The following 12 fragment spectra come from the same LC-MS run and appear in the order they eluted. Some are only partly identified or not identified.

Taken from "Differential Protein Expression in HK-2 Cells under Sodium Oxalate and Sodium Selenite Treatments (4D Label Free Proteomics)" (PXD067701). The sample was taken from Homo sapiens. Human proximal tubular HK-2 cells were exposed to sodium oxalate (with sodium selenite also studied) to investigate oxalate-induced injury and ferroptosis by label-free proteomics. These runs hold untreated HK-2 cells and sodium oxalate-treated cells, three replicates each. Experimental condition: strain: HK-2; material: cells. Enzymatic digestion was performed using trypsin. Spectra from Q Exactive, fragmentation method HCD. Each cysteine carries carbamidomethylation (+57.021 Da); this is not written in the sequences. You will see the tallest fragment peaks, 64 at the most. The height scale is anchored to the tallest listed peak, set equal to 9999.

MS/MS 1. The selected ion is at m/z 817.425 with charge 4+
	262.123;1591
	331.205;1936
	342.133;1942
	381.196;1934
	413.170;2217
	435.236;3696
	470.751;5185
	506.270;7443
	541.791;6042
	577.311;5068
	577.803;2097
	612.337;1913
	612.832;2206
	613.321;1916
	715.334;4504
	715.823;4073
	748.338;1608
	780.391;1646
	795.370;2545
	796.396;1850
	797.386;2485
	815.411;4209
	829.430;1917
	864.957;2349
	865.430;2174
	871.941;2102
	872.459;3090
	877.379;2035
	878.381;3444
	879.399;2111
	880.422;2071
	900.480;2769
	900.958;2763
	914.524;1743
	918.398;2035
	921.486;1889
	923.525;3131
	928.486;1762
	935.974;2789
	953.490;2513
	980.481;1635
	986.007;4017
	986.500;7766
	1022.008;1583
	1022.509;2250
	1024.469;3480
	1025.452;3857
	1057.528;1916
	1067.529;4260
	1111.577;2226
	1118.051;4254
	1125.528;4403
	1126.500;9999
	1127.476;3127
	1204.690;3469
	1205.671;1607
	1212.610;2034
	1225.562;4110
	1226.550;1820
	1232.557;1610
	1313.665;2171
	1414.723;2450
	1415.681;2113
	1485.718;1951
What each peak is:
331.205: y3
780.391: b8-H2O
797.386: y7
829.430: y17++
935.974: y20++
953.490: y9
986.500: y21++
1022.008: y22++
1022.509: y22++ iso1
1057.528: y23++
1111.577: y11
1212.610: y12
1313.665: y13
1414.723: y14
1485.718: y15
Peptide call: LAQQQASAAAAAAAATAAATAATTTSAGVSHQNPSK (90%)
Intensity explained: 20%

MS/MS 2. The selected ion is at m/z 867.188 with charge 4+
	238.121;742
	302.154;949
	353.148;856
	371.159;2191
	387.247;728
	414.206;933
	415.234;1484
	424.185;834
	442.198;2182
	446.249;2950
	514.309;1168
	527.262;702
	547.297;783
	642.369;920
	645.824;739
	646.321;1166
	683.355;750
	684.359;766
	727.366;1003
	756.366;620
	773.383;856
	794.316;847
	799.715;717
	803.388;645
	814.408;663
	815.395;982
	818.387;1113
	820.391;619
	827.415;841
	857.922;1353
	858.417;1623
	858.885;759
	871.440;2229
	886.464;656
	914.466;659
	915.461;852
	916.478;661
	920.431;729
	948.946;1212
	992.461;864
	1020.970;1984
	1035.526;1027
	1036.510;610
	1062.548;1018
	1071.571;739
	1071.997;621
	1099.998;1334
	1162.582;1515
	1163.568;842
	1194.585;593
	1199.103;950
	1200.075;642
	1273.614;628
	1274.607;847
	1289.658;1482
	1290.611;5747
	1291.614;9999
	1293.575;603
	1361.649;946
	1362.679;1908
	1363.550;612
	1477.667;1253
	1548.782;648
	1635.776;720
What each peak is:
415.234: internal-PGFI
645.824: y11++
646.321: y11++ iso1
799.715: y23+++
818.387: y14-H2O++
827.415: y14++
920.431: y16++
948.946: y17++
992.461: y18++
1020.970: y19++
1099.998: y21++
1162.582: y9
1273.614: y11-NH3
1274.607: y11-NH3 iso1
1290.611: y11
1548.782: y13-H2O
1635.776: y14-H2O
Peptide call: VVPGFIVQGGDPTGTGSGGESIYGAPFKDEFHSR (90%)
Intensity explained: 28%

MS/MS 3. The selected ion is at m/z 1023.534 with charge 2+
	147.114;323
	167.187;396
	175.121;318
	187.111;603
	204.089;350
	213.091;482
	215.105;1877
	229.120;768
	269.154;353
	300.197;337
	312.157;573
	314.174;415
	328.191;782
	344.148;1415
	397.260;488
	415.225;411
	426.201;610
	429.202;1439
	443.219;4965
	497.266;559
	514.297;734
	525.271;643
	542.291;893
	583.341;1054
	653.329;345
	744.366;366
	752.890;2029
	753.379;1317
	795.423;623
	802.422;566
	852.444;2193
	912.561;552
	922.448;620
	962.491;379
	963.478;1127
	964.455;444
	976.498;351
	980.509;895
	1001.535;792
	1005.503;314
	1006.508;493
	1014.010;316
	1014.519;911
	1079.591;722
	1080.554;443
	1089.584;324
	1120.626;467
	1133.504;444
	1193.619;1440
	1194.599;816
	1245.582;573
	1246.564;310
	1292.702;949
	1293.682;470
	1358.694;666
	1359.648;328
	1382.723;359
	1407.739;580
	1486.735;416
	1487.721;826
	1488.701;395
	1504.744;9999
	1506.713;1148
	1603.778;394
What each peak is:
147.114: y1
187.111: a2
213.091: internal-PD
215.105: b2
229.120: internal-DI
300.197: a3
312.157: internal-DVP
328.191: b3
344.148: internal-DID
397.260: y3
415.225: a4
426.201: internal-PDVN
443.219: b4
525.271: internal-PDVNV
542.291: b5
583.341: y4
653.329: internal-PDVNVQ
752.890: y13++
795.423: y6
802.422: y14++
852.444: y7
962.491: y8-H2O
963.478: y8-NH3
980.509: y8
1014.519: parent-H2O++
1193.619: y10
Peptide call: VDIDVPDVNVQGPDWHLK (99%)
Intensity explained: 46%

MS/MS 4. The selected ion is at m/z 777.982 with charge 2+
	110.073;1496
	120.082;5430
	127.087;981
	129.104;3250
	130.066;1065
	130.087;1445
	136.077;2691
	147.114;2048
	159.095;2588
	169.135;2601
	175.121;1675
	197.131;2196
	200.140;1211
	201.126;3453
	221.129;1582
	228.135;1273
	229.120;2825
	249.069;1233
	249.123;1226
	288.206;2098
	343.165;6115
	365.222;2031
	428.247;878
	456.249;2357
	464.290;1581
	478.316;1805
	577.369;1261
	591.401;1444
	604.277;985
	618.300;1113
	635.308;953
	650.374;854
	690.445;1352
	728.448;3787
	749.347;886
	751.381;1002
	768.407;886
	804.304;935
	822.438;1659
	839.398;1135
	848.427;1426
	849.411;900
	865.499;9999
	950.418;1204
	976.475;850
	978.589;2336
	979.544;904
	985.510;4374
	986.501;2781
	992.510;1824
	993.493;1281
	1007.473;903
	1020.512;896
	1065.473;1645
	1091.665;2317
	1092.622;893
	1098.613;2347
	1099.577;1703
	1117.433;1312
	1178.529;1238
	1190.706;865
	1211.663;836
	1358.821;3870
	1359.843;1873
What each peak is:
169.135: a2
175.121: y1
197.131: b2
365.222: b4
464.290: b5
577.369: b6
690.445: b7
728.448: y15++
865.499: y9
978.589: y10
1091.665: y11
1190.706: y12
1358.821: y14
Peptide call: VPPAVIIPPAAPLSGR (90%)
Intensity explained: 29%

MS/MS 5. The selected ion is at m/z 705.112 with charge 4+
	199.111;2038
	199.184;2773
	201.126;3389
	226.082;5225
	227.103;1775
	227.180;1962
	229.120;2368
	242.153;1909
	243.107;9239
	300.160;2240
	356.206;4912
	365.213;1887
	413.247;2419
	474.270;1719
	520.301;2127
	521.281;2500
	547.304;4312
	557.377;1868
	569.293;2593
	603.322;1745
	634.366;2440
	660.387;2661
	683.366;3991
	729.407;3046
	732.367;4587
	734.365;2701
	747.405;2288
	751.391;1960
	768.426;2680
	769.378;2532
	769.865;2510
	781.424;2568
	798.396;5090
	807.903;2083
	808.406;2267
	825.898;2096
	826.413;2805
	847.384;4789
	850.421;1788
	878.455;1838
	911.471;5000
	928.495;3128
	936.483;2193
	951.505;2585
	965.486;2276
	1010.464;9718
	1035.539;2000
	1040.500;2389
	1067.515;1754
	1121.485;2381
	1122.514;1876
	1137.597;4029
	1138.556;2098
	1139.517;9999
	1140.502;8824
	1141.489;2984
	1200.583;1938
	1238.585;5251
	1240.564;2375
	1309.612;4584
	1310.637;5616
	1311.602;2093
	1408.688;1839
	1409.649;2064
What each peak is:
365.213: b8-H2O++
521.281: y4
547.304: b6
634.366: y5
660.387: b7
729.407: b8-H2O
747.405: b8
781.424: y6
878.455: b9
911.471: y7-NH3
928.495: y7
1010.464: b21-NH3++
Peptide call: HVGPGVLSMANAGPNTNGSQFFICTIK (90%)
Intensity explained: 20%

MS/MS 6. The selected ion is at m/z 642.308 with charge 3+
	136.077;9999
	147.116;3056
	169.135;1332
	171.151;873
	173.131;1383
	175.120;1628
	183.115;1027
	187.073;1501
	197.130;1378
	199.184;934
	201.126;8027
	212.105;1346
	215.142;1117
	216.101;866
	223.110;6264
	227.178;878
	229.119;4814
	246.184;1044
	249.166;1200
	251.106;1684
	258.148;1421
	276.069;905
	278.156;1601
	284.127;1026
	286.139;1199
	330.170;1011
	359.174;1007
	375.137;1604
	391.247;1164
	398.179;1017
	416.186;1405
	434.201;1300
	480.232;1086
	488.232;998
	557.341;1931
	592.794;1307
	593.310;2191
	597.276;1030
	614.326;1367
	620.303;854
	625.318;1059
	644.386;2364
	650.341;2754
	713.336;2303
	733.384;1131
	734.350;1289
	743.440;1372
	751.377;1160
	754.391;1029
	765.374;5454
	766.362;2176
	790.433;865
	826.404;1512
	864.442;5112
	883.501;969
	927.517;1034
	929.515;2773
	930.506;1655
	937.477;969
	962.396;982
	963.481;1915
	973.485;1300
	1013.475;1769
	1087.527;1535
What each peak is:
136.077: Y immonium
147.116: y1
223.110: a2
251.106: b2
278.156: y2
375.137: internal-VDC
391.247: y3
398.179: b3
650.341: y5
765.374: y6
864.442: y7
962.396: b8
Peptide call: SYFSQYGEVVDCVIMK (90%)
Intensity explained: 34%

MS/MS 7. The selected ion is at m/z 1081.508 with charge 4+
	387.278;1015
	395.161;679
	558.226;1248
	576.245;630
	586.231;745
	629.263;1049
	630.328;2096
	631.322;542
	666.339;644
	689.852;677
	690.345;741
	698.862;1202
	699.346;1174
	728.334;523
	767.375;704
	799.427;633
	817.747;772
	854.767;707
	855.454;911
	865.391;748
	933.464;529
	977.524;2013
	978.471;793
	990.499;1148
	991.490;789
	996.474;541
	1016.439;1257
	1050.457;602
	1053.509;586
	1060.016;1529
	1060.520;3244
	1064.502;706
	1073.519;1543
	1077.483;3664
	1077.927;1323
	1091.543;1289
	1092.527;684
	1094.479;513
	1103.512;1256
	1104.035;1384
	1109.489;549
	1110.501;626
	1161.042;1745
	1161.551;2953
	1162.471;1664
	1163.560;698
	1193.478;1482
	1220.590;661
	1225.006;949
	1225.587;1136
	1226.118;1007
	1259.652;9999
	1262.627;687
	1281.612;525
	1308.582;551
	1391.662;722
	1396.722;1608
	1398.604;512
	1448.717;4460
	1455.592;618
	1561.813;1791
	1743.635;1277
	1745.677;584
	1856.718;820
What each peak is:
387.278: y3
395.161: b4-H2O
558.226: b5-H2O
629.263: b6-H2O
630.328: y12++
689.852: y13-H2O++
690.345: y13-NH3++
698.862: y13++
728.334: b7-H2O
854.767: y23+++
855.454: y16-H2O++
865.391: b8-H2O
933.464: y8
978.471: b9-H2O
990.499: y9
996.474: b9
1050.457: b18-H2O++
1060.016: y19++
1060.520: y19++ iso1
1073.519: y10-H2O
1091.543: y10
1109.489: b10-H2O
1110.501: b10-H2O iso1
1161.042: y21++
1161.551: y21++ iso1
1259.652: y12
1396.722: y13
1398.604: b24-H2O++
1455.592: b25-NH3++
1743.635: b15-H2O
1856.718: b16-H2O
Peptide call: EPGEYAVHIMCDDEDIKDSPYMAFIHPATGGYNPDLVR (90%)
Intensity explained: 54%

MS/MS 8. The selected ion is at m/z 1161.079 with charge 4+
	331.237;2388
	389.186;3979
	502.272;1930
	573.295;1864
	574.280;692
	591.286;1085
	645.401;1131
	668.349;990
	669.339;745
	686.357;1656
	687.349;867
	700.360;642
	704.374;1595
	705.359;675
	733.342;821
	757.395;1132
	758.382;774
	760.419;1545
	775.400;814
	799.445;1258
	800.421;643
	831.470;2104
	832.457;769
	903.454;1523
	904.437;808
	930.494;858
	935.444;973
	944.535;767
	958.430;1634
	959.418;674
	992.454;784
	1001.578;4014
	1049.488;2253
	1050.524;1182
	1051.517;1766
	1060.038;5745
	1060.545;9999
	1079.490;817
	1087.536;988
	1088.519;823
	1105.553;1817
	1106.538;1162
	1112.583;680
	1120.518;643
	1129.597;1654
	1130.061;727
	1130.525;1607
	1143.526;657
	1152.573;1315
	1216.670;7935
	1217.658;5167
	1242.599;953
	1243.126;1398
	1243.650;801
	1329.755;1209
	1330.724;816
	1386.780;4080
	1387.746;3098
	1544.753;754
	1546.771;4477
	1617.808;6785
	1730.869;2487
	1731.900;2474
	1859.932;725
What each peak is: none
Peptide call: not identified

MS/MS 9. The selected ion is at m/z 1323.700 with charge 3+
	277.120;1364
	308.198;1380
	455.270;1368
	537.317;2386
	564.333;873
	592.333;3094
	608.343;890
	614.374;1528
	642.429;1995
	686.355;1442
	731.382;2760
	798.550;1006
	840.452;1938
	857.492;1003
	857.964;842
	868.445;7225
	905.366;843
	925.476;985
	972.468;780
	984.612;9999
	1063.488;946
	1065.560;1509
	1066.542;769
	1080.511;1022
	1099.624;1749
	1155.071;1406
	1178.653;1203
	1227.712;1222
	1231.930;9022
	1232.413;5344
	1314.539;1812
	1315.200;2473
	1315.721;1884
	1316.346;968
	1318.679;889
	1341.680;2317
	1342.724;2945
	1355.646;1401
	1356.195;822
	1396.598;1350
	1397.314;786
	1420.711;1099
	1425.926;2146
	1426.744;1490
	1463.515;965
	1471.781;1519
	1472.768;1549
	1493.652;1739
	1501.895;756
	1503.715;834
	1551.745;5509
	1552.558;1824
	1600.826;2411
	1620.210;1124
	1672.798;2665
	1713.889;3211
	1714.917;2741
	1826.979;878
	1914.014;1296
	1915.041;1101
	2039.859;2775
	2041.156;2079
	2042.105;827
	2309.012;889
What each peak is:
277.120: b2
308.198: internal-PPL
614.374: y10++
642.429: y6
731.382: b6
868.445: b7
984.612: y8
1063.488: b19-NH3++
1099.624: y9
1227.712: y10
1341.680: b11
1342.724: y11
1420.711: b12-H2O
1471.781: y12
1600.826: y13
1713.889: y14
1826.979: y15
1914.014: y16
Peptide call: FEPPLFHPNVYPSGTVCLSILEEDKDWRPAITIK (90%)
Intensity explained: 36%

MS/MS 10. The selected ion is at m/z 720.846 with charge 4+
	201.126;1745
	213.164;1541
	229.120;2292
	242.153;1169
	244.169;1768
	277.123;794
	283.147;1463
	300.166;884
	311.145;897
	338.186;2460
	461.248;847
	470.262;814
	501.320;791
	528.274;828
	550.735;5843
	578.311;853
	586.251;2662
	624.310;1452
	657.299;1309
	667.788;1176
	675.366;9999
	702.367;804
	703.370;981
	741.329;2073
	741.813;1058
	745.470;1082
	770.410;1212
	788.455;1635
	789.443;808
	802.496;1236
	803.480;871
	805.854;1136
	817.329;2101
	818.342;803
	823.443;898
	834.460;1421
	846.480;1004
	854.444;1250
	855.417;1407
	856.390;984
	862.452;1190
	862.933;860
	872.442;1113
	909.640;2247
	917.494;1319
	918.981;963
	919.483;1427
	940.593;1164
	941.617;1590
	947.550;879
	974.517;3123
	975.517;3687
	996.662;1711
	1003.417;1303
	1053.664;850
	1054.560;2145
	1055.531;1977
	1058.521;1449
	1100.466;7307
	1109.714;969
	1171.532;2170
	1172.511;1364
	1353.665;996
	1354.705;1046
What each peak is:
201.126: a2
229.120: b2
470.262: b4
550.735: y8++
586.251: y9++
657.299: y5
667.788: y10++
741.329: y11++
805.854: y12++
817.329: y6
854.444: b8-H2O
855.417: b8-NH3
872.442: b8
1003.417: y7
1058.521: b9
1100.466: y8
Peptide call: EVIQSDSLWLVEFYAPWCGHCQR (90%)
Intensity explained: 33%

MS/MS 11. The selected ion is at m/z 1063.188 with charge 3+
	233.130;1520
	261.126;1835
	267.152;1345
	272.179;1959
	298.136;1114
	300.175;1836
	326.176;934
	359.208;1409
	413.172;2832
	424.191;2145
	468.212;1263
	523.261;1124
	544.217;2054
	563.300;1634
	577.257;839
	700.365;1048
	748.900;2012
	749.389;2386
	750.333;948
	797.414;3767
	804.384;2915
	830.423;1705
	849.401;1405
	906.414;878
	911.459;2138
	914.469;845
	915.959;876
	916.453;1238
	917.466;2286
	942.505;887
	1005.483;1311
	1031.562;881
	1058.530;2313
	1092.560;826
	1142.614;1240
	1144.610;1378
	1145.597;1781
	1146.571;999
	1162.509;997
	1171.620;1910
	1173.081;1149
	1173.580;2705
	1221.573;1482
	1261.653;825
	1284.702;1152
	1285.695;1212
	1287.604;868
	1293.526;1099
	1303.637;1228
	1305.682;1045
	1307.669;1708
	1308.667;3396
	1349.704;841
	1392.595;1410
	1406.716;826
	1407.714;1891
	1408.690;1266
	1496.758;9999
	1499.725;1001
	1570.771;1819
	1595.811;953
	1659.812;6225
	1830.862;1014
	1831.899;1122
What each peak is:
272.179: a2
300.175: b2
326.176: internal-PDI
359.208: y3
413.172: internal-PAED
544.217: internal-PAEDM
563.300: y5
700.365: y6
748.900: y13++
797.414: y7
911.459: y8
1058.530: y9
1171.620: y10
1173.081: y21++
1173.580: y21++ iso1
1284.702: y11
1285.695: y11 iso1
1287.604: y23-NH3++
1496.758: y13
1595.811: y14
Peptide call: LWPAEDMPFTESGMVPDILFNPHGFPSR (90%)
Intensity explained: 40%
Probably co-isolated: FFPYYVYNIIGGLDEEGK (2+, m/z 1062.53): y5 577.257, y8 804.384, y9 917.466, y12 1307.669

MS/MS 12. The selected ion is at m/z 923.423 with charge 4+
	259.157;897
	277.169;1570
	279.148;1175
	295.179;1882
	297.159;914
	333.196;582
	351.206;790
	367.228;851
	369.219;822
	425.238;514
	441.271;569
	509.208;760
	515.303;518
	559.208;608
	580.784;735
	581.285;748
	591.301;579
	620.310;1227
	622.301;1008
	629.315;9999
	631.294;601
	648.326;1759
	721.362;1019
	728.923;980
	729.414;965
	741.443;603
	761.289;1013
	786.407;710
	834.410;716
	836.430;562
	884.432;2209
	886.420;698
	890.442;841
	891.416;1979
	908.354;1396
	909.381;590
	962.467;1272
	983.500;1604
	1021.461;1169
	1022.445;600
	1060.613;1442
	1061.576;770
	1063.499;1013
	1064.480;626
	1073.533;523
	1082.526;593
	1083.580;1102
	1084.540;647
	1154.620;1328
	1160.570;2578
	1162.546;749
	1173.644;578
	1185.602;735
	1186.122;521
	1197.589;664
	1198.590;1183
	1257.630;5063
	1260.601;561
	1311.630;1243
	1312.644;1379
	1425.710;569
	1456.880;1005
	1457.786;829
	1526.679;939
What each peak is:
559.208: b6
580.784: y11++
581.285: y11++ iso1
591.301: y5
620.310: y12-H2O++
629.315: y12++
631.294: y6-NH3
648.326: y6
761.289: b8
834.410: y7
908.354: b9
962.467: y9
1160.570: y11
1257.630: y12
Peptide call: AAGDDEAMFIDENFCTALEYGLPPTAGWGMGIDR (90%)
Intensity explained: 38%
Probably co-isolated: VILSTNIAETSITINDVVYVIDSCK (3+, m/z 923.17): y4 509.208, y5 622.301, y6 721.362, y7 884.432, y8 983.500